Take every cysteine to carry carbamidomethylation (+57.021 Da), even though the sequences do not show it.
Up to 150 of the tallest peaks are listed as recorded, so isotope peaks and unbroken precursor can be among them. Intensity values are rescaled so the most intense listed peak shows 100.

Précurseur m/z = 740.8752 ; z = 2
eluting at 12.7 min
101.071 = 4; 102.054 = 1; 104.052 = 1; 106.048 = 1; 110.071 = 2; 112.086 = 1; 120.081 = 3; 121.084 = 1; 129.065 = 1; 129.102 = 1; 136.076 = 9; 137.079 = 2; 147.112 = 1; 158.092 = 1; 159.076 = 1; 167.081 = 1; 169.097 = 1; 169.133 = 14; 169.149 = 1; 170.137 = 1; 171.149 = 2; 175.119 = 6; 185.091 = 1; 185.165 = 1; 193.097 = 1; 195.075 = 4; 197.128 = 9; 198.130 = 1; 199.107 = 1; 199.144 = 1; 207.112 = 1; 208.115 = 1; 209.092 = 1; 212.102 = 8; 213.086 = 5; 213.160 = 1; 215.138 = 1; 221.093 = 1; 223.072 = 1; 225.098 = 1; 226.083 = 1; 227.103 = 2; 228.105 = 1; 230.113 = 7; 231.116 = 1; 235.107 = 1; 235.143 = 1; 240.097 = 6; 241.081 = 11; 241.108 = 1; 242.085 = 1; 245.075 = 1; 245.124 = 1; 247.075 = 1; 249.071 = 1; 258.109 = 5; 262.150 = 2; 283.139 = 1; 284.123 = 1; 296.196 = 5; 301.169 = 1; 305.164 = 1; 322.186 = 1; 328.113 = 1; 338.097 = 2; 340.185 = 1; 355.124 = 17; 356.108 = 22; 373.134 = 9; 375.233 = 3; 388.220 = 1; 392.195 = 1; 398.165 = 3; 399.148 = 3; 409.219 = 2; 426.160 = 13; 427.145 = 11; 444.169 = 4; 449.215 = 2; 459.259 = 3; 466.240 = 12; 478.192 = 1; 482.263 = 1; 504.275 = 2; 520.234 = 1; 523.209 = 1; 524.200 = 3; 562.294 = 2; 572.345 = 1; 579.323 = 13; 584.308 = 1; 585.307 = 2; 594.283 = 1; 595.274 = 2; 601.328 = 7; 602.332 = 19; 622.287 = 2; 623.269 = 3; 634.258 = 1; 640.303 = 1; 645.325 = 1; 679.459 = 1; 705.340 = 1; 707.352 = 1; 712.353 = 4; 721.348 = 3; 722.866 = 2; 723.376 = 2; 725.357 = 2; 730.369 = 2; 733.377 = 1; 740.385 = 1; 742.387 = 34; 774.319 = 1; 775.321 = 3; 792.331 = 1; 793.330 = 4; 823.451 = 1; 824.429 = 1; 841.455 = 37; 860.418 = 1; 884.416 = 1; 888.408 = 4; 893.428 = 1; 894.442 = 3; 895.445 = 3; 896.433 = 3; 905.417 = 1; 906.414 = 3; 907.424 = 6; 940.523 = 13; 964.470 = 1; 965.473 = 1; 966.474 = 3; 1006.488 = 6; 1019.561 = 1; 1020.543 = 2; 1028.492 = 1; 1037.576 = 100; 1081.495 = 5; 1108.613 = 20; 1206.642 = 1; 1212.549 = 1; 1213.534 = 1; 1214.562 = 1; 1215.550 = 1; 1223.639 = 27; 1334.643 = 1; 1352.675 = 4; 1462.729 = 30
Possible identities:
* QEDAPVVYLGSFR, firm
PTMs: none
Precursor mass error: +0.0 ppm
Share of listed intensity explained: 65%
Measured neutral mass: 1479.736 Da
Explained peaks: y9 (1037.58), y7 (841.46), y11 (1223.64), b3-NH3 (356.11), y10 (1108.61), b3-H2O (355.12), int. PV-CO (169.13), y8 (940.52), y5 (579.32), b4-H2O (426.16), y4 (466.24), b2-NH3 (241.08), b4-NH3 (427.15), imm(Y) (136.08), int. PV (197.13), b3 (373.13), a2 (230.11), b2-H2O (240.10), y1 (175.12), int. PVV (296.20), b2 (258.11), a1 (101.07), y12 (1352.68), b4 (444.17), imm(F) (120.08), b7-H2O (721.35), b5-NH3 (524.20), int. PVVY (459.26), b6-NH3 (623.27), int. VV-CO (171.15), y6-NH3 (725.36), imm(Y) 13C (137.08), y3 (409.22), y9-NH3 (1020.54), y5-NH3 (562.29), y4-NH3 (449.22), b6-H2O (622.29), b8-H2O (884.42), y2 (322.19), int. SF-CO (207.11), int. DAP (284.12), y9-H2O (1019.56), imm(E) (102.05), y7-NH3 (824.43), int. SF (235.11), y2-NH3 (305.16), b5-H2O (523.21), int. VV (199.14), y1-NH3 (158.09), y3-NH3 (392.20), a2 13C (231.12), y7-H2O (823.45), int. AP (169.10), int. PV-CO 13C (170.14), int. ED (245.08), int. PVVYL (572.35), b2-NH3 13C (242.09), imm(F) 13C (121.08), int. PV 13C (198.13), imm(R-NH3) (112.09)

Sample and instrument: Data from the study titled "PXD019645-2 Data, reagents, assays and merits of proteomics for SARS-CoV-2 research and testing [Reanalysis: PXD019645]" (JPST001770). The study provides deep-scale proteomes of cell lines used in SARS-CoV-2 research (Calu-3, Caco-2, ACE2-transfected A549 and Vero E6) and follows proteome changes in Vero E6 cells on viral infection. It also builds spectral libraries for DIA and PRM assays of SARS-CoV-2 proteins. The enzyme used for digestion was trypsin. What were the spectra measured on? Orbitrap Fusion Lumos.